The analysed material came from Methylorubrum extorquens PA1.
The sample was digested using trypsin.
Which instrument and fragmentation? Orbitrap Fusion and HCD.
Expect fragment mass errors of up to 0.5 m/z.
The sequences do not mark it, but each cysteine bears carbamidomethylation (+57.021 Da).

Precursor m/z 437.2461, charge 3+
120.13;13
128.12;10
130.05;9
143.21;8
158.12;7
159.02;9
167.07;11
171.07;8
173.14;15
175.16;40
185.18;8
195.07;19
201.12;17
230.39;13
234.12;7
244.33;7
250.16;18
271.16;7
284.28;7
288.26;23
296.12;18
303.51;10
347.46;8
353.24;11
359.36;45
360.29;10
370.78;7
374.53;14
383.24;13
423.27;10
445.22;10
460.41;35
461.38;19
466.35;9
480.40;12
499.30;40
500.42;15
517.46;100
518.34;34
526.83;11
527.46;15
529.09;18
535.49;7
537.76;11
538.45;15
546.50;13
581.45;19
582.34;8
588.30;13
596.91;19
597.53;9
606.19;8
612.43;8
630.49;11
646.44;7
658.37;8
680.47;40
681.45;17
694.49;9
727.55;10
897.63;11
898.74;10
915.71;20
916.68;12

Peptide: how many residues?
13 residues long.

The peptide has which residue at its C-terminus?
R, arginine.

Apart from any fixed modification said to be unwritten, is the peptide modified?
None.

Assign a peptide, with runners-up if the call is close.
VTGHGLDLGTALR
Match confidence: very strong

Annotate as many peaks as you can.
y1 (175.16), y2 (288.26), y3 (359.36), y4 (460.41), y5 (517.46), y6 (630.49), y9 (915.71), y10²⁺ (526.83), y11³⁺ (370.78), y12²⁺ (606.19), b7 (680.47), y1-NH3 (158.12), y7-H2O (727.55), y9-H2O (897.63), a2 (173.14), y3 isotope (360.29), y5 isotope (518.34), b7 isotope (681.45), y9 isotope (916.68)